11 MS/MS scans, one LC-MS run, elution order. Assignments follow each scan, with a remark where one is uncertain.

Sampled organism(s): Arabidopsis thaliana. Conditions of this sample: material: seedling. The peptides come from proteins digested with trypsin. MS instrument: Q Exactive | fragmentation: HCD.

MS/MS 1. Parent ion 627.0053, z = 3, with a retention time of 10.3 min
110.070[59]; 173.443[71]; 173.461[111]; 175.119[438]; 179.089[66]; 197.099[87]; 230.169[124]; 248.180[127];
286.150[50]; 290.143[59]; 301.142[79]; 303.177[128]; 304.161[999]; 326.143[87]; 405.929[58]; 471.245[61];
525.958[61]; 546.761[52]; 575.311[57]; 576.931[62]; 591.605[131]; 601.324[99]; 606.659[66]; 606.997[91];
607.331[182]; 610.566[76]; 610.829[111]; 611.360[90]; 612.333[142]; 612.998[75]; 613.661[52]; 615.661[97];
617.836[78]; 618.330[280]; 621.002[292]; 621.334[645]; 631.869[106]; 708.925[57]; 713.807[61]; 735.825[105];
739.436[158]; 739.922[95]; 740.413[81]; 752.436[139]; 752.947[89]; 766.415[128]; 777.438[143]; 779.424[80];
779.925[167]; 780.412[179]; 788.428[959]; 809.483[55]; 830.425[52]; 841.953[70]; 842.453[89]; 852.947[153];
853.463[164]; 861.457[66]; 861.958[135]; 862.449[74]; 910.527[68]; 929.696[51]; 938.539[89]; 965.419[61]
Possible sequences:
- [+229.1629]-K[+229.1629]AEEAPRPTDER and a sodium ion in place of a proton (+21.982 Da), position not fixed by the fragments, 40%
Interpreted peaks:
110.070[59] (none); 173.443[71] (none); 173.461[111] (none); 175.119[438] (y1+); 179.089[66] (none); 197.099[87] (none); 230.169[124] (tag ion); 248.180[127] (none);
286.150[50] (y2-H2O+); 290.143[59] (none); 301.142[79] (none); 303.177[128] (none); 304.161[999] (y2+); 326.143[87] (none); 405.929[58] (none); 471.245[61] (y8++);
525.958[61] (none); 546.761[52] (none); 575.311[57] (none); 576.931[62] (none); 591.605[131] (none); 601.324[99] (none); 606.659[66] (none); 606.997[91] (none);
607.331[182] (none); 610.566[76] (none); 610.829[111] (none); 611.360[90] (none); 612.333[142] (none); 612.998[75] (none); 613.661[52] (none); 615.661[97] (none);
617.836[78] (none); 618.330[280] (none); 621.002[292] (parent-H2O+++); 621.334[645] (parent-NH3+++); 631.869[106] (b7++); 708.925[57] (none); 713.807[61] (none); 735.825[105] (none);
739.436[158] (none); 739.922[95] (none); 740.413[81] (none); 752.436[139] (none); 752.947[89] (none); 766.415[128] (none); 777.438[143] (none); 779.424[80] (b10-H2O++);
779.925[167] (b10-NH3++); 780.412[179] (none); 788.428[959] (b10++); 809.483[55] (b3+); 830.425[52] (none); 841.953[70] (none); 842.453[89] (none); 852.947[153] (b11++);
853.463[164] (none); 861.457[66] (none); 861.958[135] (none); 862.449[74] (none); 910.527[68] (none); 929.696[51] (none); 938.539[89] (b4+); 965.419[61] (none)

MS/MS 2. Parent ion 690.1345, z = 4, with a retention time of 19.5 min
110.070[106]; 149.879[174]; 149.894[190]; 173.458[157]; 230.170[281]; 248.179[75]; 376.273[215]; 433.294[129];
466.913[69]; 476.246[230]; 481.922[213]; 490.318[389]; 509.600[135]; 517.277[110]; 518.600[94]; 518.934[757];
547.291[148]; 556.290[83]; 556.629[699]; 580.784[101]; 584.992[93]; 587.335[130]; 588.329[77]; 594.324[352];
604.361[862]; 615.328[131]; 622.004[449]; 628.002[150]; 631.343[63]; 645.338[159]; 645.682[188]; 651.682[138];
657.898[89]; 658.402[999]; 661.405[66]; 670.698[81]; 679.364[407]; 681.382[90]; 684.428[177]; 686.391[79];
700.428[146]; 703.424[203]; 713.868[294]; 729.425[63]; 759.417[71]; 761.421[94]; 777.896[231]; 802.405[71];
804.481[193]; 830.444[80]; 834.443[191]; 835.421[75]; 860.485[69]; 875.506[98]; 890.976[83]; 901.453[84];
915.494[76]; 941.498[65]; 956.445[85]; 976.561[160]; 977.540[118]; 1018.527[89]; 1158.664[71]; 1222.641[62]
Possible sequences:
- [+229.1629]-TADGDEGGK[+229.1629]HQLITATVNGGK[+229.1629] with an M+1 precursor, 99%
Interpreted peaks:
110.070[106] (immonium H); 149.879[174] (none); 149.894[190] (none); 173.458[157] (none); 230.170[281] (tag ion); 248.179[75] (none); 376.273[215] (y1+); 433.294[129] (y2+);
466.913[69] (none); 476.246[230] (b10+++); 481.922[213] (none); 490.318[389] (y3+); 509.600[135] (none); 517.277[110] (b3+); 518.600[94] (none); 518.934[757] (b11+++);
547.291[148] (none); 556.290[83] (b4-H2O+); 556.629[699] (b12+++); 580.784[101] (none); 584.992[93] (none); 587.335[130] (y4-NH3+); 588.329[77] (none); 594.324[352] (b13+++);
604.361[862] (y4+); 615.328[131] (none); 622.004[449] (none); 628.002[150] (b14+++); 631.343[63] (none); 645.338[159] (b9++); 645.682[188] (none); 651.682[138] (b15+++);
657.898[89] (none); 658.402[999] (none); 661.405[66] (none); 670.698[81] (none); 679.364[407] (none); 681.382[90] (none); 684.428[177] (none); 686.391[79] (y5-NH3+);
700.428[146] (none); 703.424[203] (y5+); 713.868[294] (b10++); 729.425[63] (none); 759.417[71] (none); 761.421[94] (none); 777.896[231] (b11++); 802.405[71] (none);
804.481[193] (y6+); 830.444[80] (none); 834.443[191] (b12++); 835.421[75] (none); 860.485[69] (none); 875.506[98] (y7+); 890.976[83] (b13++); 901.453[84] (none);
915.494[76] (none); 941.498[65] (b14++); 956.445[85] (none); 976.561[160] (y8+); 977.540[118] (none); 1018.527[89] (b16-H2O++); 1158.664[71] (none); 1222.641[62] (none)

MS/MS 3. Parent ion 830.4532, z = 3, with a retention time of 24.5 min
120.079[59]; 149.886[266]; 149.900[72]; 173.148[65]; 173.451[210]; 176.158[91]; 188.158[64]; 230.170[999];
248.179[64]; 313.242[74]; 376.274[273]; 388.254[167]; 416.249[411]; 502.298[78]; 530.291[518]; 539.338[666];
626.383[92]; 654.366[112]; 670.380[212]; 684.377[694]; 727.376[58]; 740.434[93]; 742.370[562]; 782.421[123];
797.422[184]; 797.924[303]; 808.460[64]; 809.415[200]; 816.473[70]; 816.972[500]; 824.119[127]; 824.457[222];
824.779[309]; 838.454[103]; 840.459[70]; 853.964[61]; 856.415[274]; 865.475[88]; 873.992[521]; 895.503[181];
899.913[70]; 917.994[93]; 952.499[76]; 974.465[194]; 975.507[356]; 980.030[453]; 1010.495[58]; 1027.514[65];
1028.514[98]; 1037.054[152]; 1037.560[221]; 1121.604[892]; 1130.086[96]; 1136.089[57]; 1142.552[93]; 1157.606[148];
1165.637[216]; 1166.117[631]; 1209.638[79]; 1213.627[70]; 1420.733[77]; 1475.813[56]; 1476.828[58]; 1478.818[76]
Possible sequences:
- [+229.1629]-WNPDNPGK[+229.1629]PELQDYK[+229.1629] with an M+1 precursor, 99%
Interpreted peaks:
120.079[59] (none); 149.886[266] (none); 149.900[72] (none); 173.148[65] (none); 173.451[210] (none); 176.158[91] (none); 188.158[64] (none); 230.170[999] (tag ion);
248.179[64] (none); 313.242[74] (none); 376.274[273] (y1+); 388.254[167] (a1+); 416.249[411] (b1+); 502.298[78] (a2+); 530.291[518] (b2+); 539.338[666] (y2+);
626.383[92] (int(NPGK[+229.1629])); 654.366[112] (y3+); 670.380[212] (none); 684.377[694] (b8++); 727.376[58] (none); 740.434[93] (none); 742.370[562] (b4+); 782.421[123] (y4+);
797.422[184] (b10++); 797.924[303] (b10++ 13C); 808.460[64] (y10-NH3++); 809.415[200] (none); 816.473[70] (none); 816.972[500] (y10++); 824.119[127] (parent-H2O+++); 824.457[222] (parent-H2O+++ 13C);
824.779[309] (none); 838.454[103] (none); 840.459[70] (none); 853.964[61] (b11++); 856.415[274] (b5+); 865.475[88] (y11-NH3++); 873.992[521] (y11++); 895.503[181] (y5+);
899.913[70] (none); 917.994[93] (b12++); 952.499[76] (none); 974.465[194] (none); 975.507[356] (b13++); 980.030[453] (y13++); 1010.495[58] (b7+); 1027.514[65] (none);
1028.514[98] (none); 1037.054[152] (y14++); 1037.560[221] (y14++ 13C); 1121.604[892] (y7+); 1130.086[96] (none); 1136.089[57] (none); 1142.552[93] (none); 1157.606[148] (none);
1165.637[216] (none); 1166.117[631] (none); 1209.638[79] (none); 1213.627[70] (none); 1420.733[77] (none); 1475.813[56] (none); 1476.828[58] (none); 1478.818[76] (none)

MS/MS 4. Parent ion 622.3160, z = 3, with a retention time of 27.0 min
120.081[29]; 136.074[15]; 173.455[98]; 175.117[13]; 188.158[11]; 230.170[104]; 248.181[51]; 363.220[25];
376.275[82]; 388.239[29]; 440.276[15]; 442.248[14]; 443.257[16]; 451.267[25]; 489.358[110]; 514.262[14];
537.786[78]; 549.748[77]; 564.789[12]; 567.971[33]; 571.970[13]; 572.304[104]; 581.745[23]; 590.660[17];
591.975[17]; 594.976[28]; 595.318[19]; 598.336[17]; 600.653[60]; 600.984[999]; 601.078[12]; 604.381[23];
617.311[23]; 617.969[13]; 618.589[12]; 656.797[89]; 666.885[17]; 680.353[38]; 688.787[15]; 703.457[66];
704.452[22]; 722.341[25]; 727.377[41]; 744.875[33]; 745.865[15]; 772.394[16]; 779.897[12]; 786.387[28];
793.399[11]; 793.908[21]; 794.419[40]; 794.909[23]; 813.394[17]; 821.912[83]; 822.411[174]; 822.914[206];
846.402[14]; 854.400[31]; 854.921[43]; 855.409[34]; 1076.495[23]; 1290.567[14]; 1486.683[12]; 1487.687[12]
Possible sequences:
- [+229.1629]-M[+15.9949]EGVESFDVDIK[+229.1629], carrying a sodium ion in place of a proton (+21.982 Da) at an undetermined site, 40%
Interpreted peaks:
120.081[29] (immonium F); 136.074[15] (none); 173.455[98] (none); 175.117[13] (none); 188.158[11] (none); 230.170[104] (tag ion); 248.181[51] (none); 363.220[25] (none);
376.275[82] (y1+); 388.239[29] (none); 440.276[15] (none); 442.248[14] (b2-CH4SO+); 443.257[16] (none); 451.267[25] (none); 489.358[110] (y2+); 514.262[14] (none);
537.786[78] (y7++); 549.748[77] (none); 564.789[12] (none); 567.971[33] (none); 571.970[13] (none); 572.304[104] (none); 581.745[23] (none); 590.660[17] (none);
591.975[17] (none); 594.976[28] (none); 595.318[19] (none); 598.336[17] (b4-CH4SO+); 600.653[60] (none); 600.984[999] (parent-CH4SO+++); 601.078[12] (none); 604.381[23] (y3+);
617.311[23] (none); 617.969[13] (none); 618.589[12] (none); 656.797[89] (none); 666.885[17] (none); 680.353[38] (y10++); 688.787[15] (none); 703.457[66] (y4+);
704.452[22] (none); 722.341[25] (none); 727.377[41] (b5-CH4SO+); 744.875[33] (y11++); 745.865[15] (none); 772.394[16] (none); 779.897[12] (none); 786.387[28] (none);
793.399[11] (none); 793.908[21] (none); 794.419[40] (none); 794.909[23] (none); 813.394[17] (none); 821.912[83] (none); 822.411[174] (none); 822.914[206] (none);
846.402[14] (none); 854.400[31] (none); 854.921[43] (none); 855.409[34] (none); 1076.495[23] (none); 1290.567[14] (none); 1486.683[12] (none); 1487.687[12] (none)

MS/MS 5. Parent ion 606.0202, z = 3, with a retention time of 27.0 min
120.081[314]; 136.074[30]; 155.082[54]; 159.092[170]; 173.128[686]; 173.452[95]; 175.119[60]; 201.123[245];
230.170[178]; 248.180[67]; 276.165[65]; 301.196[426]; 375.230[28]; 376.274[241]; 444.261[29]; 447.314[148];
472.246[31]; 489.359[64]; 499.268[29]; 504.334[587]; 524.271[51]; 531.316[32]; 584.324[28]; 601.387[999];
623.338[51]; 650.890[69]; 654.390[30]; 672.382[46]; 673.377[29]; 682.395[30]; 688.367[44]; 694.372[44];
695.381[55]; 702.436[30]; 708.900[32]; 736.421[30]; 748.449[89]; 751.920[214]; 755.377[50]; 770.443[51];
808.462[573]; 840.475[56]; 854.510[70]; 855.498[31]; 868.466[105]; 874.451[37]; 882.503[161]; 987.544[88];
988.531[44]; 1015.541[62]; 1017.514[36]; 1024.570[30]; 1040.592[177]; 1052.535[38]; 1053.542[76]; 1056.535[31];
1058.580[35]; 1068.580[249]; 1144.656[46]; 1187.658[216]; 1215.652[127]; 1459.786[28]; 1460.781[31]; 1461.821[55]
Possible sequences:
- TVISDRPLWFPGAK[+229.1629], 90%
Interpreted peaks:
120.081[314] (immonium F); 136.074[30] (none); 155.082[54] (int(PG)); 159.092[170] (immonium W); 173.128[686] (a2+); 173.452[95] (none); 175.119[60] (none); 201.123[245] (b2+);
230.170[178] (tag ion); 248.180[67] (none); 276.165[65] (none); 301.196[426] (y4++); 375.230[28] (none); 376.274[241] (y1+); 444.261[29] (none); 447.314[148] (y2+);
472.246[31] (none); 489.359[64] (none); 499.268[29] (none); 504.334[587] (y3+); 524.271[51] (none); 531.316[32] (none); 584.324[28] (none); 601.387[999] (y4+);
623.338[51] (none); 650.890[69] (y9++); 654.390[30] (none); 672.382[46] (none); 673.377[29] (none); 682.395[30] (none); 688.367[44] (none); 694.372[44] (none);
695.381[55] (none); 702.436[30] (none); 708.900[32] (none); 736.421[30] (none); 748.449[89] (y5+); 751.920[214] (y11++); 755.377[50] (none); 770.443[51] (none);
808.462[573] (y12++); 840.475[56] (none); 854.510[70] (a8+); 855.498[31] (none); 868.466[105] (none); 874.451[37] (none); 882.503[161] (b8+); 987.544[88] (none);
988.531[44] (none); 1015.541[62] (none); 1017.514[36] (none); 1024.570[30] (none); 1040.592[177] (a9+); 1052.535[38] (none); 1053.542[76] (none); 1056.535[31] (none);
1058.580[35] (none); 1068.580[249] (b9+); 1144.656[46] (none); 1187.658[216] (a10+); 1215.652[127] (b10+); 1459.786[28] (none); 1460.781[31] (none); 1461.821[55] (none)

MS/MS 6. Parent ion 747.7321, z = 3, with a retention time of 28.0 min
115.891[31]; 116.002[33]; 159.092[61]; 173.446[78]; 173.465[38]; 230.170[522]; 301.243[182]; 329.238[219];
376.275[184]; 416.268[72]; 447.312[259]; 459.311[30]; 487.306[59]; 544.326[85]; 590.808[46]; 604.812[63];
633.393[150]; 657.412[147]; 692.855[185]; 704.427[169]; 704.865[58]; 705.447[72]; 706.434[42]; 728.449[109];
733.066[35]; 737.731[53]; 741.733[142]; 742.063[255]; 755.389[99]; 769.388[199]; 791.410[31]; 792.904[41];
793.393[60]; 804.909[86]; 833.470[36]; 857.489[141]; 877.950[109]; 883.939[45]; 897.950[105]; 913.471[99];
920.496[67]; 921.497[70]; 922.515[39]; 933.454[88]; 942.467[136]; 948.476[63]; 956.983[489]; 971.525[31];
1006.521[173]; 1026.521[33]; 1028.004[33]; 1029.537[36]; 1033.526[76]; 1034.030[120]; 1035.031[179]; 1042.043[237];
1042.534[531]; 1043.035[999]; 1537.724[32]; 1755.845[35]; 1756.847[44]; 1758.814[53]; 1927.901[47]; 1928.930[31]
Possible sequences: no reliable match

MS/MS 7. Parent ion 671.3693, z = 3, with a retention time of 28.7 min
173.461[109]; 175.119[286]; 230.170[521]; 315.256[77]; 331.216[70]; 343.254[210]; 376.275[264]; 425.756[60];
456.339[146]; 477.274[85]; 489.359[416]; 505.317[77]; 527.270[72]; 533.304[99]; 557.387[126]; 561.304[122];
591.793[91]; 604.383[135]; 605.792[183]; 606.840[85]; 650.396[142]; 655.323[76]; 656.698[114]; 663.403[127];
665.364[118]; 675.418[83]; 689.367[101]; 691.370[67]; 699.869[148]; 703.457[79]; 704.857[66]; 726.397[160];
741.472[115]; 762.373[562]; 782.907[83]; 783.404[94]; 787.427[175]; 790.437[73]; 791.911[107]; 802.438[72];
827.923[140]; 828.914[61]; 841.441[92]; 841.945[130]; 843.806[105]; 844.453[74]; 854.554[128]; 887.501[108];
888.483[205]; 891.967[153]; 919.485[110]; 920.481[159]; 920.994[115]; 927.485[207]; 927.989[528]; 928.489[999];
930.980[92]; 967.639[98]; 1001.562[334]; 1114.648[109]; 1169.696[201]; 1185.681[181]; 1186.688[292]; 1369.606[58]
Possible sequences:
- [+229.1629]-TTEQLQEEVVDLK[+229.1629] with a sodium ion in place of a proton (+21.982 Da) (unlocalised), 90%
Interpreted peaks:
173.461[109] (none); 175.119[286] (none); 230.170[521] (tag ion); 315.256[77] (none); 331.216[70] (b1+); 343.254[210] (none); 376.275[264] (y1+); 425.756[60] (none);
456.339[146] (none); 477.274[85] (y6++); 489.359[416] (y2+); 505.317[77] (none); 527.270[72] (none); 533.304[99] (a3+); 557.387[126] (none); 561.304[122] (b3+);
591.793[91] (none); 604.383[135] (y3+); 605.792[183] (none); 606.840[85] (none); 650.396[142] (none); 655.323[76] (none); 656.698[114] (none); 663.403[127] (none);
665.364[118] (parent-H2O+++); 675.418[83] (none); 689.367[101] (b4+); 691.370[67] (none); 699.869[148] (none); 703.457[79] (y4+); 704.857[66] (none); 726.397[160] (y10++);
741.472[115] (none); 762.373[562] (none); 782.907[83] (none); 783.404[94] (none); 787.427[175] (none); 790.437[73] (none); 791.911[107] (none); 802.438[72] (b5+);
827.923[140] (none); 828.914[61] (none); 841.441[92] (y12++); 841.945[130] (y12++ 13C); 843.806[105] (none); 844.453[74] (none); 854.554[128] (none); 887.501[108] (none);
888.483[205] (none); 891.967[153] (none); 919.485[110] (none); 920.481[159] (none); 920.994[115] (none); 927.485[207] (none); 927.989[528] (none); 928.489[999] (none);
930.980[92] (none); 967.639[98] (none); 1001.562[334] (none); 1114.648[109] (none); 1169.696[201] (none); 1185.681[181] (none); 1186.688[292] (none); 1369.606[58] (none)

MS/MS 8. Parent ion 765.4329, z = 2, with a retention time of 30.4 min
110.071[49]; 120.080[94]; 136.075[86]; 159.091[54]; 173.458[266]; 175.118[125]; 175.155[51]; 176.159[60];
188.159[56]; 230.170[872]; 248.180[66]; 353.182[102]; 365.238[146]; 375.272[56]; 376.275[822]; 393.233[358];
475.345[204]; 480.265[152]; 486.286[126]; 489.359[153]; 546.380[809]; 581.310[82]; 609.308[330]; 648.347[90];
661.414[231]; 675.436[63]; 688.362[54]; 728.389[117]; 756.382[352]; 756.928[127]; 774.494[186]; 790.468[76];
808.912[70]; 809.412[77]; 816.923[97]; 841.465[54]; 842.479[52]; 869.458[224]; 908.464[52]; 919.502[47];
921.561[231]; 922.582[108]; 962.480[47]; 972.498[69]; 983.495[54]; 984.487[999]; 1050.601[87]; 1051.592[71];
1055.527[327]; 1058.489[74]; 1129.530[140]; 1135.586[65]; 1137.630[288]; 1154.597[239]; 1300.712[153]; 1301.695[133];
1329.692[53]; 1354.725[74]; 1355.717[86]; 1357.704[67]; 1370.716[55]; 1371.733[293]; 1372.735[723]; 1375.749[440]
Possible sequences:
- [+229.1629]-YSEFLN[+0.9840]AVK[+229.1629], 99%
Interpreted peaks:
110.071[49] (none); 120.080[94] (immonium F); 136.075[86] (immonium Y); 159.091[54] (none); 173.458[266] (none); 175.118[125] (none); 175.155[51] (none); 176.159[60] (none);
188.159[56] (none); 230.170[872] (tag ion); 248.180[66] (none); 353.182[102] (none); 365.238[146] (a1+); 375.272[56] (none); 376.275[822] (y1+); 393.233[358] (b1+);
475.345[204] (y2+); 480.265[152] (b2+); 486.286[126] (none); 489.359[153] (none); 546.380[809] (y3+); 581.310[82] (a3+); 609.308[330] (b3+); 648.347[90] (none);
661.414[231] (y4+); 675.436[63] (none); 688.362[54] (none); 728.389[117] (none); 756.382[352] (b4+); 756.928[127] (parent-NH3++); 774.494[186] (y5+); 790.468[76] (none);
808.912[70] (none); 809.412[77] (none); 816.923[97] (none); 841.465[54] (a5+); 842.479[52] (none); 869.458[224] (b5+); 908.464[52] (none); 919.502[47] (none);
921.561[231] (y6+); 922.582[108] (none); 962.480[47] (none); 972.498[69] (none); 983.495[54] (none); 984.487[999] (b6+); 1050.601[87] (y7+); 1051.592[71] (none);
1055.527[327] (b7+); 1058.489[74] (none); 1129.530[140] (none); 1135.586[65] (none); 1137.630[288] (y8+); 1154.597[239] (b8+); 1300.712[153] (none); 1301.695[133] (none);
1329.692[53] (none); 1354.725[74] (none); 1355.717[86] (none); 1357.704[67] (none); 1370.716[55] (none); 1371.733[293] (none); 1372.735[723] (none); 1375.749[440] (none)

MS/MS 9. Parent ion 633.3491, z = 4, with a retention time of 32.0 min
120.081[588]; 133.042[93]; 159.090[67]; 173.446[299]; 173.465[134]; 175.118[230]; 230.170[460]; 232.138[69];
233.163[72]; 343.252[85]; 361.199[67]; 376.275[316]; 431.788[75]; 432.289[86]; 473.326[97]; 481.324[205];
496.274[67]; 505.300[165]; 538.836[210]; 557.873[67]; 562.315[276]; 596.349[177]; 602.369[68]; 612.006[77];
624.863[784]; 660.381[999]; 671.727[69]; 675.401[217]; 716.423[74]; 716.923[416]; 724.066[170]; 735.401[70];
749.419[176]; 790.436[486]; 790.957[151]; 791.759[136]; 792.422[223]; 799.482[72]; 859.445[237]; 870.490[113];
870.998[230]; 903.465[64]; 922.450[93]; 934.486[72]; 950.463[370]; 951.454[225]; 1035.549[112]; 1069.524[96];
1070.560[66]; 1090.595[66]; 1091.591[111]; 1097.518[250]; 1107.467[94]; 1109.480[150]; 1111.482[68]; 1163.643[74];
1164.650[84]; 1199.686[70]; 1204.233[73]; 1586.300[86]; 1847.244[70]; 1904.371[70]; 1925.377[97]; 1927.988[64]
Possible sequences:
- [+229.1629]-FQGLDC[+57.0215]FLAGDDVK[+229.1629]EK[+229.1629] with an M+1 precursor, 99%
Interpreted peaks:
120.081[588] (immonium F); 133.042[93] (immonium C(cam)); 159.090[67] (none); 173.446[299] (none); 173.465[134] (none); 175.118[230] (none); 230.170[460] (tag ion); 232.138[69] (none);
233.163[72] (none); 343.252[85] (none); 361.199[67] (none); 376.275[316] (y1+); 431.788[75] (y3++); 432.289[86] (y3++ 13C); 473.326[97] (none); 481.324[205] (y4++);
496.274[67] (none); 505.300[165] (b2+); 538.836[210] (y5++); 557.873[67] (none); 562.315[276] (b3+); 596.349[177] (y6++); 602.369[68] (none); 612.006[77] (none);
624.863[784] (y7++); 660.381[999] (y8++); 671.727[69] (none); 675.401[217] (b4+); 716.423[74] (none); 716.923[416] (y9++); 724.066[170] (none); 735.401[70] (none);
749.419[176] (none); 790.436[486] (b5+); 790.957[151] (none); 791.759[136] (none); 792.422[223] (none); 799.482[72] (none); 859.445[237] (none); 870.490[113] (y11++);
870.998[230] (y11++ 13C); 903.465[64] (none); 922.450[93] (none); 934.486[72] (none); 950.463[370] (b6+); 951.454[225] (none); 1035.549[112] (none); 1069.524[96] (a7+);
1070.560[66] (none); 1090.595[66] (none); 1091.591[111] (none); 1097.518[250] (b7+); 1107.467[94] (none); 1109.480[150] (none); 1111.482[68] (none); 1163.643[74] (none);
1164.650[84] (none); 1199.686[70] (none); 1204.233[73] (none); 1586.300[86] (none); 1847.244[70] (none); 1904.371[70] (none); 1925.377[97] (none); 1927.988[64] (none)

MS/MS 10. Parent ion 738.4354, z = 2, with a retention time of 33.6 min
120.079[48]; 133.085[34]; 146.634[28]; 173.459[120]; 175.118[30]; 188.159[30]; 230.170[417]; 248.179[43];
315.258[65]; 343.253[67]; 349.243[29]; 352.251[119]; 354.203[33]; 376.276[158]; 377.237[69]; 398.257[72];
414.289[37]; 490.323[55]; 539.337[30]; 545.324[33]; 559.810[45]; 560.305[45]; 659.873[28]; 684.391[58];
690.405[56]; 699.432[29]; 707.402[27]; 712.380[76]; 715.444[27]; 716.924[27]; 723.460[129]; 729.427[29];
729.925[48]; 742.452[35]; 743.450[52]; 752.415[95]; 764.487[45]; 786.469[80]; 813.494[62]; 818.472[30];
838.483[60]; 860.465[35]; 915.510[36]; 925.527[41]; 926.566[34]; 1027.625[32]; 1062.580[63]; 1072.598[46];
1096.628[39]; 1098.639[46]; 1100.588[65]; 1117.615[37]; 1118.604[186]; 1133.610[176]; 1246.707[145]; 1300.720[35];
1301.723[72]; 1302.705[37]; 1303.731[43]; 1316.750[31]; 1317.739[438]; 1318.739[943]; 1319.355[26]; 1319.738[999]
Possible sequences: none found

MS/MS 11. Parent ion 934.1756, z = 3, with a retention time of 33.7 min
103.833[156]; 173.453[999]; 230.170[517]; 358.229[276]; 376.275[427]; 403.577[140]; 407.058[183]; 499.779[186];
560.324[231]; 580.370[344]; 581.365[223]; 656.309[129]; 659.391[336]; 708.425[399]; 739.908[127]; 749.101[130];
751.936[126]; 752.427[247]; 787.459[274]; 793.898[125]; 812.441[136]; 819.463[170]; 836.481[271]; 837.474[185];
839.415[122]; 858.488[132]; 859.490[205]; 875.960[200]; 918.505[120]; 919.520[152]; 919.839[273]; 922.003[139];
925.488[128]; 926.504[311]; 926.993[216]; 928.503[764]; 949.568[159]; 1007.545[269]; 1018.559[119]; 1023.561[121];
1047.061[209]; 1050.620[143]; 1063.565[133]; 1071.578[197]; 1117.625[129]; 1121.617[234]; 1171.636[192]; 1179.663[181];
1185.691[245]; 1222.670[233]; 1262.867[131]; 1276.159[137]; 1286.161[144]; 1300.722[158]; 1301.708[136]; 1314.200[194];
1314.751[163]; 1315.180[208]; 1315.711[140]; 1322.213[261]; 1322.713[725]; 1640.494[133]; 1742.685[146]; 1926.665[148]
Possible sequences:
- [+229.1629]-QTTVQATGVASNLVETIQGAGFK[+229.1629], carrying a sodium ion in place of a proton (+21.982 Da) at an undetermined site, 90%
Interpreted peaks:
103.833[156] (none); 173.453[999] (none); 230.170[517] (tag ion); 358.229[276] (b1+); 376.275[427] (y1+); 403.577[140] (none); 407.058[183] (none); 499.779[186] (none);
560.324[231] (b3+); 580.370[344] (y3+); 581.365[223] (none); 656.309[129] (none); 659.391[336] (b4+); 708.425[399] (y5+); 739.908[127] (none); 749.101[130] (none);
751.936[126] (none); 752.427[247] (none); 787.459[274] (b5+); 793.898[125] (none); 812.441[136] (none); 819.463[170] (y6-NH3+); 836.481[271] (y6+); 837.474[185] (none);
839.415[122] (none); 858.488[132] (b6+); 859.490[205] (none); 875.960[200] (none); 918.505[120] (none); 919.520[152] (none); 919.839[273] (none); 922.003[139] (none);
925.488[128] (none); 926.504[311] (none); 926.993[216] (none); 928.503[764] (parent-NH3+++); 949.568[159] (y7+); 1007.545[269] (y18++); 1018.559[119] (none); 1023.561[121] (none);
1047.061[209] (none); 1050.620[143] (y8+); 1063.565[133] (none); 1071.578[197] (y19++); 1117.625[129] (none); 1121.617[234] (none); 1171.636[192] (y21++); 1179.663[181] (none);
1185.691[245] (none); 1222.670[233] (none); 1262.867[131] (none); 1276.159[137] (none); 1286.161[144] (none); 1300.722[158] (y10+); 1301.708[136] (none); 1314.200[194] (none);
1314.751[163] (none); 1315.180[208] (none); 1315.711[140] (none); 1322.213[261] (none); 1322.713[725] (none); 1640.494[133] (none); 1742.685[146] (none); 1926.665[148] (none)